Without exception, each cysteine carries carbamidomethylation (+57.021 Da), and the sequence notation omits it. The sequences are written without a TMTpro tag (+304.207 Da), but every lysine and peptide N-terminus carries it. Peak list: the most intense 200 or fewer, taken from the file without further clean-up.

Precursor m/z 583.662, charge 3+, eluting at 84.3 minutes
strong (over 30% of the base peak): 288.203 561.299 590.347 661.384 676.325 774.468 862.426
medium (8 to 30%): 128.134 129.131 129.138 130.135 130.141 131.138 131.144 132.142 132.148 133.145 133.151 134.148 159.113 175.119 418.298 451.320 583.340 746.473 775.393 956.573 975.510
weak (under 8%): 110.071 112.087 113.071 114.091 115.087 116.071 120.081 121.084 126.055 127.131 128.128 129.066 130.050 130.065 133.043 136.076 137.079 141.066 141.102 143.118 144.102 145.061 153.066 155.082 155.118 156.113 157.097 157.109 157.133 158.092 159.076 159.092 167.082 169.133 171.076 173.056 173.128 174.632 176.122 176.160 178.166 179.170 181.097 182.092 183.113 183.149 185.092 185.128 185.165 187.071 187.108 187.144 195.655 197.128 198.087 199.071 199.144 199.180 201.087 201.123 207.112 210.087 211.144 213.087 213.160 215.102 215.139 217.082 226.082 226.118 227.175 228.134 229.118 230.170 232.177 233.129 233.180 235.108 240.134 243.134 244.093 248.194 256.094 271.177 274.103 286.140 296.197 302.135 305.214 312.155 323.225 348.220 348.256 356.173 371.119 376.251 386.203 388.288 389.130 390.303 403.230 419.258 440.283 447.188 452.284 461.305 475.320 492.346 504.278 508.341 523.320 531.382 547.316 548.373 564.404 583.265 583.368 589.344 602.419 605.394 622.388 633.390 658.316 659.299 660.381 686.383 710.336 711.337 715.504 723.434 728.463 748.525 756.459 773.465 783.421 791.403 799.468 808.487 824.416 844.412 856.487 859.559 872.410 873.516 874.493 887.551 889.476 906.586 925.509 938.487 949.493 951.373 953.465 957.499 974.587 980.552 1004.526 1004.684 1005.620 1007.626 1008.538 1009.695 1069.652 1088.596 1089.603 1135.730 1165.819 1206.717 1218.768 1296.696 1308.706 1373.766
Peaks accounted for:
immonium R-NH3	112.087
reporter ion	127.131
reporter ion	128.128
reporter ion	128.134
reporter ion	129.131
reporter ion	129.138
reporter ion	130.135
reporter ion	130.141
reporter ion	131.138
reporter ion	131.144
reporter ion	132.142
reporter ion	132.148
reporter ion	133.145
reporter ion	133.151
reporter ion	134.148
int GT-H2O	141.066
int GD-CO	145.061
y1-H2O	157.109
int AI-CO	157.133
y1-NH3	158.092
int GT	159.076
int SV-CO	159.113
int GD	173.056
int LS-CO	173.128
y1	175.119
y1 iso1	176.122
int LS-H2O	183.113
int AI	185.128
int DA	187.071
int SV	187.108
int TD-H2O	199.071
int IL-CO	199.180
int LS	201.123
int VN(+0.98)	215.102
int TD	217.082
int IL	227.175
int DL	229.118
int GDA	244.093
int N(+0.98)GT-H2O	256.094
y2-NH3	271.177
int N(+0.98)GT	274.103
y2	288.203
int SVN(+0.98)	302.135
tag ion	305.214
y3-NH3	386.203
int N(+0.98)GTD	389.130
a1	390.303
y3	403.230
b1	418.298
b2	475.320
y4	504.278
y5	561.299
b3	590.347
a4	633.390
y6-H2O	658.316
y6-NH3	659.299
b4	661.384
y6	676.325
a5	746.473
b5-H2O	756.459
b5	774.468
y7	775.393
y8-H2O	844.412
a6	859.559
y8	862.426
b6	887.551
b7-H2O	956.573
y9-H2O	957.499
b7	974.587
y9	975.510
y10	1088.596
Peptide call: LGDAILSVN(+0.98)GTDLR - almost certain, 99%
Mods: deamidation on N9 | Formula: C69[13C]7H130N18[15N]2O26 | Theoretical neutral mass: 1747.9641 Da | Explained intensity: 80% | Bond coverage: 13 of 13 | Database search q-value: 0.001 | Order not fixed by the main ion series: none

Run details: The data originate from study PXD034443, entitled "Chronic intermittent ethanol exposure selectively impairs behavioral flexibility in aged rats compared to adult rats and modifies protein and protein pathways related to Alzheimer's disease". The sample is from Rattus norvegicus. Sample conditions: material: hippocampus; time: aged (70 weeks old at start); tmt mix: ethanol gavage and water gavage rats; fraction: 23. The sample was digested using trypsin. Instrument = Q Exactive HF.